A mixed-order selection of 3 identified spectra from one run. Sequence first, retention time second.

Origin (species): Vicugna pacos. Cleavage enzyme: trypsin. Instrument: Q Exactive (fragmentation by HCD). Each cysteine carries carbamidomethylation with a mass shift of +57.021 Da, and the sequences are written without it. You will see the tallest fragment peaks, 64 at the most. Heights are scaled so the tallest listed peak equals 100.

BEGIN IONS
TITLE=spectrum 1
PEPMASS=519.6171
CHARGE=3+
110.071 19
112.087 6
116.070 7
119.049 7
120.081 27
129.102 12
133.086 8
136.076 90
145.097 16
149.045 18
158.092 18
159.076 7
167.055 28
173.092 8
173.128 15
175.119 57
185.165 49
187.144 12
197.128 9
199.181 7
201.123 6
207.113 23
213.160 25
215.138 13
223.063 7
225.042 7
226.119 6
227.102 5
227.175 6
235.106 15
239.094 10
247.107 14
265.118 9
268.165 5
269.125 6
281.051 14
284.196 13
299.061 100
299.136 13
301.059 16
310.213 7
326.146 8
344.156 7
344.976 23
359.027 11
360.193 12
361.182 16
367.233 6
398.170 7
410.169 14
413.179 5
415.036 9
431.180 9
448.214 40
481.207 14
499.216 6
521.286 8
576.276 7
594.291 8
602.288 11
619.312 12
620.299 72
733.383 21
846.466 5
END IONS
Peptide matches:
* LVAYYTLITASGQ[Deamidated]R: almost certain
Ions assigned:
112.087 → immonium R-NH3
136.076 → immonium Y
145.097 → internal TA-CO
158.092 → y1-NH3
159.076 → internal AS
173.092 → internal TA
175.119 → y1
185.165 → a2
187.144 → internal TL-CO
197.128 → internal TL-H2O
199.181 → internal LI-CO
207.113 → internal AY-CO
213.160 → b2
215.138 → internal TL
227.175 → internal LI
235.106 → internal AY
247.107 → internal YT-H2O
265.118 → internal YT
284.196 → b3
344.156 → y3-NH3
361.182 → y3
398.170 → internal AYY
448.214 → y4
499.216 → internal AYYT
602.288 → y6-H2O
620.299 → y6
733.383 → y7
846.466 → y8
Elution time: 58.0 minutes

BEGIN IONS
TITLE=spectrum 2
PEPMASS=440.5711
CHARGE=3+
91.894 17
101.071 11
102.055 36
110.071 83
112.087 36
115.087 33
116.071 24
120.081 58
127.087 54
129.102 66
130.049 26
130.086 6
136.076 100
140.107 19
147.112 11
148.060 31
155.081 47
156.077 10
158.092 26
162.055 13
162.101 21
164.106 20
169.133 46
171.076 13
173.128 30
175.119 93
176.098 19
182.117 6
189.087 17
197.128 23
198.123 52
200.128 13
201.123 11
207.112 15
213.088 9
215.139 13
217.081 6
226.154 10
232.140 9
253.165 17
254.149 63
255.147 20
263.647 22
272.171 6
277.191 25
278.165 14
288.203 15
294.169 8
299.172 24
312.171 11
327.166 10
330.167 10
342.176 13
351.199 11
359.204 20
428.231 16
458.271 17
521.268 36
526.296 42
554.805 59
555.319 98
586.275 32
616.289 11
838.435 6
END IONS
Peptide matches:
* GGPGPVIRPCPGR: almost certain
Ions assigned:
112.087 → immonium R-NH3
158.092 → y1-NH3
175.119 → y1
232.140 → y2
359.204 → b8-NH3++
428.231 → y7++
526.296 → y9++
554.805 → y10++
586.275 → y5
838.435 → y7-NH3
Elution time: 11.6 minutes

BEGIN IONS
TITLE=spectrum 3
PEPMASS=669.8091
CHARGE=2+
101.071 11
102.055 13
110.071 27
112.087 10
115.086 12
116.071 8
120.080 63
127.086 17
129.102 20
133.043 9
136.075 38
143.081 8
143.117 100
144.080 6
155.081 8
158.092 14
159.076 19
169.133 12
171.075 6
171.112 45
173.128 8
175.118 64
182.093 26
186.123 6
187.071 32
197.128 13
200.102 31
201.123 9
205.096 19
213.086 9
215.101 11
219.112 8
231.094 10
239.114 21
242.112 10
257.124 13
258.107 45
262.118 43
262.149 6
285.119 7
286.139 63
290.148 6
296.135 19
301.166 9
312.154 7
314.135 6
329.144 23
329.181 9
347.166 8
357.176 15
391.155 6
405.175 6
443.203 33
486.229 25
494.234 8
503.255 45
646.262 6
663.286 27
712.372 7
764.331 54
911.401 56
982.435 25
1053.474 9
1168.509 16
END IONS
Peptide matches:
* AVDAAFTCPGSSR: almost certain
Ions assigned:
112.087 → immonium R-NH3
115.086 → internal AA-CO
120.080 → immonium F
127.086 → internal PG-CO
133.043 → immonium C(cam)
143.081 → internal AA
143.117 → a2
155.081 → internal PG
158.092 → y1-NH3
159.076 → internal DA-CO
171.112 → b2
175.118 → y1
187.071 → internal DA
215.101 → internal VD
219.112 → internal AF
242.112 → internal PGS
258.107 → internal DAA
262.149 → y2
286.139 → b3
290.148 → internal AAF
329.144 → internal PGSS
329.181 → a4
357.176 → b4
405.175 → internal DAAF
486.229 → y5-NH3
503.255 → y5
646.262 → y6-NH3
663.286 → y6
764.331 → y7
911.401 → y8
982.435 → y9
1053.474 → y10
1168.509 → y11
Elution time: 31.7 minutes